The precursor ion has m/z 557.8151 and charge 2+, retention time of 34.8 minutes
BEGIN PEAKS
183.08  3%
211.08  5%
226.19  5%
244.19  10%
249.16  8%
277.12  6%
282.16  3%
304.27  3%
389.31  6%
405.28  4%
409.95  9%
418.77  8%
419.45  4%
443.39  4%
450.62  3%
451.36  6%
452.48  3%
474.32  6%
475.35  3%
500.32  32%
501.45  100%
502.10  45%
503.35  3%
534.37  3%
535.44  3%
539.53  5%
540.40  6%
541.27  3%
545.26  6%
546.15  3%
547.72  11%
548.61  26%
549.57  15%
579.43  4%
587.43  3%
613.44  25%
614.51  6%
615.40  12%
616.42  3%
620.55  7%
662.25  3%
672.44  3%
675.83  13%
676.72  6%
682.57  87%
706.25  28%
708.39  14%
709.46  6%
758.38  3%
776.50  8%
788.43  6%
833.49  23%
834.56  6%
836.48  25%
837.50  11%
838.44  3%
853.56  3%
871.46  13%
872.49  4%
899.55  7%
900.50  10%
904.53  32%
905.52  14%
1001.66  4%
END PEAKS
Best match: LPAGYLGAQPK
Probability correct: 0.99
Other contenders: none close
Mods: none | Formula: C52H83N13O14 | Error: -2.3 ppm | Bonds covered: 8 of 10 | Observed mass: 1113.616 Da | Order not shown by the fragments: A8-Q9, P10-K11
Matched peaks: 501.45 = y(10)²⁺ | 904.53 = y(9) | 500.32 = y(5) | 548.61 = precursor-H2O²⁺ | 613.44 = y(6) | 833.49 = y(8) | 905.52 = y(9) M+1 | 871.46 = b(9) | 615.40 = b(6) | 244.19 = y(2) | 776.50 = y(7) | 614.51 = y(6) M+1 | 474.32 = a(5) | 834.56 = y(8) M+1 | 211.08 = b(2) | 226.19 = y(2)-H2O | 1001.66 = y(10) | 872.49 = b(9) M+1 | 443.39 = y(4) | 587.43 = a(6) | 282.16 = b(3) | 853.56 = b(9)-H2O | 183.08 = a(2) | 672.44 = b(7) | 616.42 = b(6) M+1

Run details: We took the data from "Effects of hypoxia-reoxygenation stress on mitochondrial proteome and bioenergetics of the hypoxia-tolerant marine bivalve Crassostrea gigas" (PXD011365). Sample origin: Magallana gigas. Conditions of this sample: material: gill mitochondria. Digestion protease: trypsin. The method of fragmentation was CID. Low-resolution MS/MS; allow 0.5 m/z on fragment masses.